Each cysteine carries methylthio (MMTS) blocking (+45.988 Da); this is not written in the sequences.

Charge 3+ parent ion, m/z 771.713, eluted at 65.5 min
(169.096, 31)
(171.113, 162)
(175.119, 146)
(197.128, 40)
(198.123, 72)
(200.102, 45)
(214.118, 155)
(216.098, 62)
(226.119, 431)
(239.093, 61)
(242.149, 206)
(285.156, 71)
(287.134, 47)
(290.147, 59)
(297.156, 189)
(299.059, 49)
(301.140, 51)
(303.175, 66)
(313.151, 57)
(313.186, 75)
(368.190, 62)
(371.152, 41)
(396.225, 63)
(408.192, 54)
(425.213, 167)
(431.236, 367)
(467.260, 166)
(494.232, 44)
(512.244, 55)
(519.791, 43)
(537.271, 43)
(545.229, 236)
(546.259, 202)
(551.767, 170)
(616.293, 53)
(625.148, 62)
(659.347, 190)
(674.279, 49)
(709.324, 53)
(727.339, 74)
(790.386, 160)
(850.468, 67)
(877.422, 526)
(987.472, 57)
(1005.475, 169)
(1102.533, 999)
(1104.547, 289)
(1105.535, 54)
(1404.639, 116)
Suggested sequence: VAAAATPQAQSSQPQSMLDQQR
ID confidence: 0.99
Formula: C94H157N31O35S | Theoretical neutral mass: 2312.1179 Da | Intensity explained: 77% | Cleavages seen: 13 of 21 | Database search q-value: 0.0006 | Organism: Homo sapiens | Observed mass: 2312.117 Da | Order taken from the database: V1-A2, A5-Q10, S11-Q13
What each peak is:
* 175.12 = y1
* 303.18 = y2
* 431.24 = y3
* 546.26 = y4
* 659.35 = y5
* 790.39 = y6
* 877.42 = y7
* 1005.48 = y8
* 1102.53 = y9
* 551.77 = y9 2+
* 1404.64 = y12
* 171.11 = b2
* 242.15 = b3
* 313.19 = b4
* 987.47 = y8-H2O
* 494.23 = y8-H2O 2+
* 467.26 = b6-H2O
* 198.12 = int(PQ-CO)
* 200.10 = int(QA)
* 214.12 = int(AAA)
* 216.10 = int(QS)
* 226.12 = int(PQ)
* 285.16 = int(AAAA)
* 287.13 = int(AQS)
* 297.16 = int(PQA)
* 313.15 = int(SQP)
* 425.21 = int(PQAQ)
* 512.24 = int(PQAQS)

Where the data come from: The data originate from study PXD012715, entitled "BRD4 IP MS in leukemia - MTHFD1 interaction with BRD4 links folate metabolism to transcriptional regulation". The biological material was derived from Homo sapiens. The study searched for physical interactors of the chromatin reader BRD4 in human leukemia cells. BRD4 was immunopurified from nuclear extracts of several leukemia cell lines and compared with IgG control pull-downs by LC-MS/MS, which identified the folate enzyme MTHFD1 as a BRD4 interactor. Conditions of this sample: material: nuclear extract of leukemia cells; extract: BRD4 immunopurification, on-bead digest. Enzyme used for proteolysis: trypsin. Recorded with HCD fragmentation (instrument: Q Exactive).